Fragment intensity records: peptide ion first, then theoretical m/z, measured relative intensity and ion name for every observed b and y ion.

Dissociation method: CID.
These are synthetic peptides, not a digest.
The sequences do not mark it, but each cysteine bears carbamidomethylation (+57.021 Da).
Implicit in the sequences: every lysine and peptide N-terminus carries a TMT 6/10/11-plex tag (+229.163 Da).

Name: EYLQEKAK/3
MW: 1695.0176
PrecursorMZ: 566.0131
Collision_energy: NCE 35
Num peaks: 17
359.213 26 b1
376.276 70 y1
402.789 67 y3^2+
447.313 22 y2
467.310 24 y4^2+
522.276 34 b2
531.340 26 y5^2+
587.882 30 y6^2+
625.363 32 b6^2+
635.360 19 b3
660.882 18 b7^2+
669.413 100 y7^2+
763.419 19 b4
804.571 5 y3
892.461 21 b5
933.613 4 y4
1061.672 2 y5

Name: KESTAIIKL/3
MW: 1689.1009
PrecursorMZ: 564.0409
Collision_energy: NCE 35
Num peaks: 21
294.218 13 b1^2+
358.739 45 b2^2+
402.255 26 b3^2+
444.310 29 y6^2+
452.779 53 b4^2+
488.297 100 b5^2+
489.360 61 y2
544.839 90 b6^2+
552.347 8 y8^2+
587.428 8 b1
601.381 50 b7^2+
602.444 68 y3
715.528 29 y4
716.471 13 b2
786.565 21 y5
887.613 8 y6
974.645 13 y7
975.588 16 b5
1088.672 11 b6
1103.687 5 y8
1201.756 8 b7

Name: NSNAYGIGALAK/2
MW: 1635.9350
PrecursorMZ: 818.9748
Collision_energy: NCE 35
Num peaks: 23
344.213 17 b1
376.276 50 y1
431.245 17 b2
447.313 39 y2
545.288 39 b3
546.834 17 y9^2+
560.397 28 y3
616.325 44 b4
631.434 17 y4
688.456 100 y5
779.389 67 b5
801.540 39 y6
836.410 44 b6
858.561 72 y7
949.494 56 b7
1006.516 17 b8
1021.624 44 y8
1077.553 33 b9
1092.661 22 y9
1190.637 33 b10
1206.704 17 y10
1261.674 22 b11
1293.736 17 y11

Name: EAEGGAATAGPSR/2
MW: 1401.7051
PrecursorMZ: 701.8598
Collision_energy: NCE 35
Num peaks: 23
262.151 2 y2
294.659 1 y6^2+
330.177 2 y7^2+
359.213 39 b1
416.225 11 y4
430.250 24 b2
487.262 12 y5
559.292 57 b3
588.310 12 y6
616.314 13 b4
659.347 67 y7
673.335 17 b5
730.384 8 y8
744.373 70 b6
787.406 15 y9
815.410 27 b7
844.427 84 y10
916.457 27 b8
973.470 34 y11
987.494 28 b9
1044.516 100 b10
1141.569 2 b11
1228.601 27 b12